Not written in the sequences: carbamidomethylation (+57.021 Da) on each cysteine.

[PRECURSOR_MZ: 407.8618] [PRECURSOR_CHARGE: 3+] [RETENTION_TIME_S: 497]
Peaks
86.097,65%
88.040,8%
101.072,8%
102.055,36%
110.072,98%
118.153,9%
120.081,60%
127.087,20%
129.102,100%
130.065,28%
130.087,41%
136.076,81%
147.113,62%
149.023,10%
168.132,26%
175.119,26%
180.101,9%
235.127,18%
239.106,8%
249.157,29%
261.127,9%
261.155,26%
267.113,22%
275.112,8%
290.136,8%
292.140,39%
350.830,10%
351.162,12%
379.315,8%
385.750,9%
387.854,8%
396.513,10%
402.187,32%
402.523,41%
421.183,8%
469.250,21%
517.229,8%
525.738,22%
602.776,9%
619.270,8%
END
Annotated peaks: y_1 (147.11); y_2 (261.16); y_4 (469.25); y_4 2+ (235.13); y_8 2+ (525.74); y_8 3+ (350.83); y_1-H2O (129.10); y_1-NH3 (130.09); y_8-NH3 2+ (517.23); b_2-NH3 (292.14); b_3-NH3 (421.18); parent-NH3 3+ (402.19); imm E (102.06); imm H (110.07); y_8 3+ 13C (351.16); parent-NH3 3+ 13C (402.52)
Peptide: (carb)-KHEWEAHNK (high, 85%); anything else (very low, 15%)
Modified residues: carbamylation on the N-terminus
Elemental formula: C53H76N18O16
Share of listed intensity explained: 54%
Order not shown by the fragments: H2-E5, A6-H7

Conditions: The sample material stems from Homo sapiens. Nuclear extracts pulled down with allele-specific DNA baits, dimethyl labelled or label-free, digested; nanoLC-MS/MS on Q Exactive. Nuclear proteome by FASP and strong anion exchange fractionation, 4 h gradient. Sample conditions: strain: LoVo. The protease used was trypsin. Ions fragmented via HCD.